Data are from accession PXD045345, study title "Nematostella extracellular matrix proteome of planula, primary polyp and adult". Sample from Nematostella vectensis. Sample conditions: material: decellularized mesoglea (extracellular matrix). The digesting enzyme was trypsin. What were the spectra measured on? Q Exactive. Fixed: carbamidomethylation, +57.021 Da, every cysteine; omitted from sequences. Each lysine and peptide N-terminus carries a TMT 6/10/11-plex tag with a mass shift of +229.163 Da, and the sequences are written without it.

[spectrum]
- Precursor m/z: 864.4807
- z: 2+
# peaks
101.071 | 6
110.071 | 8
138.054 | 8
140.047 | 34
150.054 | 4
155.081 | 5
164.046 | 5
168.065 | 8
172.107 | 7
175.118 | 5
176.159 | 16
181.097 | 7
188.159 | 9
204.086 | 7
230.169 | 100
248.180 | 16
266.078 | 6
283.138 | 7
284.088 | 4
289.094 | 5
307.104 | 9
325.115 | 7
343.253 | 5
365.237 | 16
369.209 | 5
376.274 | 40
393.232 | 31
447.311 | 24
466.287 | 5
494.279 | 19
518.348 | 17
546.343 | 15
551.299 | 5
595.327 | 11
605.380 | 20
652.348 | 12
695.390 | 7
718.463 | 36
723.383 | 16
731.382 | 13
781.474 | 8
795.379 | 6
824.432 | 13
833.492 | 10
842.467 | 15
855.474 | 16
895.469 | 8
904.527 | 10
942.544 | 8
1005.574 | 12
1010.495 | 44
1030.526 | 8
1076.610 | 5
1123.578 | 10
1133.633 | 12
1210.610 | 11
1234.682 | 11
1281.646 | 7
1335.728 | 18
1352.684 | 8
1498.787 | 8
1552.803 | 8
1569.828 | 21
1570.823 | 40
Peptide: YTTGATADLSAAK
Match probability: 99%
Theoretical neutral mass: 1726.9507 Da
Error: -2.2 ppm
Intensity explained: 61%
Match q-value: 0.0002
Protein match: Uncharacterized protein (NEMVEDRAFT_v1g157977, A7RFN5)
Residues the ladder does not order: none
Annotation: 230.17 [whole tag], 365.24 [a1], 376.27 [y1], 393.23 [b1], 447.31 [y2], 466.29 [a2], 494.28 [b2], 518.35 [y3], 595.33 [b3], 605.38 [y4], 652.35 [b4], 695.39 [a5], 718.46 [y5], 723.38 [b5], 824.43 [b6], 833.49 [y6], 855.47 [precursor-H2O++], 895.47 [b7], 904.53 [y7], 1005.57 [y8], 1010.50 [b8], 1076.61 [y9], 1123.58 [b9], 1133.63 [y10], 1210.61 [b10], 1234.68 [y11], 1281.65 [b11], 1335.73 [y12], 1352.68 [b12]